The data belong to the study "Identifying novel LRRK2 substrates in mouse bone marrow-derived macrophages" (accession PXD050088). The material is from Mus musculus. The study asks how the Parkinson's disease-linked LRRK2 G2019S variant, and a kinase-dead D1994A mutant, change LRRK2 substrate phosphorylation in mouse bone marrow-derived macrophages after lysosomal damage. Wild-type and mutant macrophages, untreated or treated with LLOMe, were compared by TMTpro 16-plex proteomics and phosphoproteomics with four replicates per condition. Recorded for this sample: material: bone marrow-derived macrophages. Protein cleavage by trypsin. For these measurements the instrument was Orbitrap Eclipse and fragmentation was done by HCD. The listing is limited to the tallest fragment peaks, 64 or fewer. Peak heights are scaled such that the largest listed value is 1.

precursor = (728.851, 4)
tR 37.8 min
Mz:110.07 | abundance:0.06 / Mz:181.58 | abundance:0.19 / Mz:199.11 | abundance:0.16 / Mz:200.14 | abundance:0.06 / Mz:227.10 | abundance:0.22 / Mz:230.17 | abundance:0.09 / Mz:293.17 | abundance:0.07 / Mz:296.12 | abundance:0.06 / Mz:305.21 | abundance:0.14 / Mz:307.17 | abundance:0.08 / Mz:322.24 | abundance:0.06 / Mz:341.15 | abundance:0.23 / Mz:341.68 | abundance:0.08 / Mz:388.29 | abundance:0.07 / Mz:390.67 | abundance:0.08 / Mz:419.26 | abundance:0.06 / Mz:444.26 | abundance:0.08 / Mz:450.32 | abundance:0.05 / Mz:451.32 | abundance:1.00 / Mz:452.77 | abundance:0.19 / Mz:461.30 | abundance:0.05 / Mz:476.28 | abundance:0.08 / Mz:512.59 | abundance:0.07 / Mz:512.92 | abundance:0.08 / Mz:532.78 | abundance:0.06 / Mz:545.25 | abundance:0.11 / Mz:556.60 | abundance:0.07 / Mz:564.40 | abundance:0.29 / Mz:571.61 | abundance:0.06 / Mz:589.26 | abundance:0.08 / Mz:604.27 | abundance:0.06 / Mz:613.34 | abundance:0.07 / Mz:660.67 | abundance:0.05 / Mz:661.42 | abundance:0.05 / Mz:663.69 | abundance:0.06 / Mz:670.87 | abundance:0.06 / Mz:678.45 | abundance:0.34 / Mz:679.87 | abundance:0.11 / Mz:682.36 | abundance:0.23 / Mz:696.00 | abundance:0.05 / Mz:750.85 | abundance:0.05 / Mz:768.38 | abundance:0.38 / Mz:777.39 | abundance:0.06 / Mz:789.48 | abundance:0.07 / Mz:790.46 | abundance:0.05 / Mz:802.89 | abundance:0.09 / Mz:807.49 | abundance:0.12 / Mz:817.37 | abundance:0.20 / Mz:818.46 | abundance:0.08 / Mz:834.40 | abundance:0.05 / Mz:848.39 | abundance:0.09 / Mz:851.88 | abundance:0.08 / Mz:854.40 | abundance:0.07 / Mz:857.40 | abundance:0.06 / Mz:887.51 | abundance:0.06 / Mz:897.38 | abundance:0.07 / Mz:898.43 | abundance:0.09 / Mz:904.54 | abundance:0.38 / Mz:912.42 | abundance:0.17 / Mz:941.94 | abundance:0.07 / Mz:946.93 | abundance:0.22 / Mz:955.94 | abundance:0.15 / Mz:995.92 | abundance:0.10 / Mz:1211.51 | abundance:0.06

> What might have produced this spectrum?
[TMTpro]-NGHS[Phospho]PERPTASDC[Carbamidomethyl]QSPENIK[TMTpro]
Match probability: 99%

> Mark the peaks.
y1: 451.32
b12-H3PO4 2+: 768.38
y5: 904.54
y3: 678.45
y2: 564.40
b4-H3PO4: 682.36
int. PEN: 341.15
int. PE: 227.10
b12 2+: 817.37
y5 2+: 452.77
b14-H3PO4 2+: 912.42
int. PT: 199.11
b15-H3PO4 2+: 955.94
intact tag: 305.21
y4: 807.49
b12 3+: 545.25
b15-H2O 2+: 995.92
b13-H3PO4 2+: 848.39
b4 2+: 390.67
b2: 476.28
y5-NH3 2+: 444.26
b4-H3PO4 2+: 341.68
b3 2+: 307.17
b3: 613.34
b13 2+: 897.38
y4-H2O: 789.48
y5-NH3: 887.51
b7-H3PO4 2+: 532.78
H immonium: 110.07
b1: 419.26
b11-H2O 2+: 750.85
y3-NH3: 661.42
y4-NH3: 790.46

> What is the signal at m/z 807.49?
The ion y4 gives the peak at m/z 807.49; it corresponds to the last 4 residues (ENIK), charge 1+.

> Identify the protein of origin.
Golgin A2 (Golga2, A0A6I8MX07), residues 52 to 71.

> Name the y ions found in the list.
y1, y2, y3, y4 and y5.